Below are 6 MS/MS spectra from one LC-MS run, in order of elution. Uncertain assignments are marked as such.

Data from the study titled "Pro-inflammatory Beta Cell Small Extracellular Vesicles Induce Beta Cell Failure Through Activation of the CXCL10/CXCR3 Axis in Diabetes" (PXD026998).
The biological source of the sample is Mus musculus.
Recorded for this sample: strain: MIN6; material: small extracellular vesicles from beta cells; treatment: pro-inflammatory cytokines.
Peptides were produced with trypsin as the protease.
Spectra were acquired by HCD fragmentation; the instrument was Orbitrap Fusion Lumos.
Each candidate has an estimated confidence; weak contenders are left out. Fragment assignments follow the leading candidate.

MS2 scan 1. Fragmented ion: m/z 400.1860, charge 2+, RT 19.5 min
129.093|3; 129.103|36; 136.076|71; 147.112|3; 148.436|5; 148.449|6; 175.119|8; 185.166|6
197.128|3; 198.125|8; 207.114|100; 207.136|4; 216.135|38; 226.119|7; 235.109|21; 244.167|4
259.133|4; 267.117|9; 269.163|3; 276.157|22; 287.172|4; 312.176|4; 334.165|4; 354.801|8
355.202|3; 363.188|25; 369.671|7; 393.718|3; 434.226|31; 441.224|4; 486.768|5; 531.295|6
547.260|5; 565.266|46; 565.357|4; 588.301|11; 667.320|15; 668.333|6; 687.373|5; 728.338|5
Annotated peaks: 276.157 = y2 +KE; 363.188 = y3 +S; 434.226 = y4 +A; 565.266 = y5 +M; 728.338 = y6 +Y; 235.109 = b2 +AY; 259.133 = y2-NH3; 547.260 = y5-H2O; 207.114 = a2; 198.125 = internal SK-H2O; 216.135 = internal SK; 269.163 = internal ASK-H2O; 287.172 = internal ASK; 136.076 = imm Y
Call: AYMASKE
Confidence in the match: secure
Runners-up: none
Chemical formula: C34H54N8O12S
Specificity: one end was not made by the enzyme

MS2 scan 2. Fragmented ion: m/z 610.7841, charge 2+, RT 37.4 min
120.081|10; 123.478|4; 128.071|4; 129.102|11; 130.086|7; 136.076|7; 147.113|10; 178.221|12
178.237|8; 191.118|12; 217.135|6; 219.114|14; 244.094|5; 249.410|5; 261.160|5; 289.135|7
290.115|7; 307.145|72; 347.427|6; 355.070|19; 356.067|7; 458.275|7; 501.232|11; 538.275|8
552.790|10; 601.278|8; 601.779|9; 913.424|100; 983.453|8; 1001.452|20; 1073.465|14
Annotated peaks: 147.113 = y1 +K; 307.145 = y2 +C(+57.02); 1001.452 = y7; 501.232 = y7²⁺; 219.114 = b2 +FA; 538.275 = b4 +YR; 913.424 = b7 +YPD; 1073.465 = b8 +C(+57.02); 129.102 = y1-H2O; 130.086 = y1-NH3; 289.135 = y2-H2O; 290.115 = y2-NH3; 983.453 = y7-H2O; 191.118 = a2; 601.278 = p-H2O²⁺; 601.779 = p-NH3²⁺; 120.081 = imm F; 136.076 = imm Y
Call: FAYRYPDC(+57.02)K picked at isotope +1
Confidence in the match: probable
Runners-up: none
Chemical formula: C56H78N14O15S
Protein: Divergent protein kinase domain 2B (Dipk2b, Q8C3I9)

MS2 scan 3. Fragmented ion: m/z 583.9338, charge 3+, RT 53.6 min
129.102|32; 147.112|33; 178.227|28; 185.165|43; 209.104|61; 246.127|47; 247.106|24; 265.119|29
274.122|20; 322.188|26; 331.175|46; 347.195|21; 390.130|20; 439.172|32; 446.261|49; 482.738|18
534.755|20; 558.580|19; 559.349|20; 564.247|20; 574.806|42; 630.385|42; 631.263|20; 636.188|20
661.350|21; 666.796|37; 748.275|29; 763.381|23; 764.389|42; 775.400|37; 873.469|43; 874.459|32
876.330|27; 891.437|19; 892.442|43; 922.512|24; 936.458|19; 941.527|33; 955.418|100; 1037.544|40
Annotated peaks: 147.112 = y1 +K; 347.195 = y3 +AE; 446.261 = y4 +V; 661.350 = y7 +GGT; 331.175 = y7²⁺; 775.400 = y8 +N; 874.459 = y9 +V; 209.104 = b2 +AH; 322.188 = b3 +L; 748.275 = b6 +ME(+52.91)I; 876.330 = b7 +Q; 129.102 = y1-H2O
Call: AHLMEIQVNGGTVAEK plus an iron(III) ion in place of three protons (+52.911 Da), site not determined
Confidence in the match: probable
Runners-up: none
Protein: Large ribosomal subunit protein uL3 (Rpl3, P27659)

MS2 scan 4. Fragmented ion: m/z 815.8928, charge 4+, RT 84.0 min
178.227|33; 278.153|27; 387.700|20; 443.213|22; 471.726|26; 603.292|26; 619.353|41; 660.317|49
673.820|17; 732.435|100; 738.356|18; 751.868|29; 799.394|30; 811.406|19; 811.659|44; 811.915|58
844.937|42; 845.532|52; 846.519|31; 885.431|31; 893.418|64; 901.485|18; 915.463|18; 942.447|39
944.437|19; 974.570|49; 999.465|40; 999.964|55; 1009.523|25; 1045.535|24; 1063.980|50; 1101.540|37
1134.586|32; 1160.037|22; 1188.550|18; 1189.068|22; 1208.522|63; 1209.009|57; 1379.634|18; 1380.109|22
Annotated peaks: no assignments
Call: unidentified

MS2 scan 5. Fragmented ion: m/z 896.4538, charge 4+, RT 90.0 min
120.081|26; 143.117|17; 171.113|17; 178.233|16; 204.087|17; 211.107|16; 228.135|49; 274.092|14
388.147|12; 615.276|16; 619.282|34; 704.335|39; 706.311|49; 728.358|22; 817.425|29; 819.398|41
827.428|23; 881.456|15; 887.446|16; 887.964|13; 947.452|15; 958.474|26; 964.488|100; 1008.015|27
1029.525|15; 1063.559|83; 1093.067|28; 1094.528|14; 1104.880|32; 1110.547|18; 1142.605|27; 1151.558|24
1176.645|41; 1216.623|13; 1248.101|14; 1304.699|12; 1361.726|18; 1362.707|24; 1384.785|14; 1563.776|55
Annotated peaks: 619.282 = y5; 706.311 = y6 +S; 819.398 = y7 +L; 947.452 = y8 +Q; 1094.528 = y9 +F; 1151.558 = y10 +G; 1104.880 = y28³⁺; 171.113 = b2 +GI; 1093.067 = b19²⁺; 1142.605 = b20²⁺ +V; 143.117 = a2; 120.081 = imm F
Call: GIVPLAQSFKENEMRENLQVFGFQLSPEDMK picked at isotope +1
Confidence in the match: probable
Runners-up: none
Chemical formula: C159H249N41O49S2
Protein: Aldo-keto reductase family 1 member C13 (Akr1c13, Q8VC28)

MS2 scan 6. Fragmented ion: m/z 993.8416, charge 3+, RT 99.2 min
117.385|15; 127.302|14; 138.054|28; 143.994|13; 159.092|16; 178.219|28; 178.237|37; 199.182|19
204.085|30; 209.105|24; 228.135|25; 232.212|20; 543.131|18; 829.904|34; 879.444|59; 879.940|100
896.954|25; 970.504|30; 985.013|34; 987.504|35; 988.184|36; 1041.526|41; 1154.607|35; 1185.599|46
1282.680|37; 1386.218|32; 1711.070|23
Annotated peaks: 970.504 = y8; 1041.526 = y9 +A; 1154.607 = y10 +L; 1282.680 = y11 +Q; 896.954 = y16²⁺; 228.135 = b2 +NL; 1185.599 = b10; 987.504 = p-NH3³⁺; 159.092 = imm W
Call: NLELTDKANWPENGLQLAEVFFTAEK picked at isotope +2
Confidence in the match: uncertain
Runners-up: none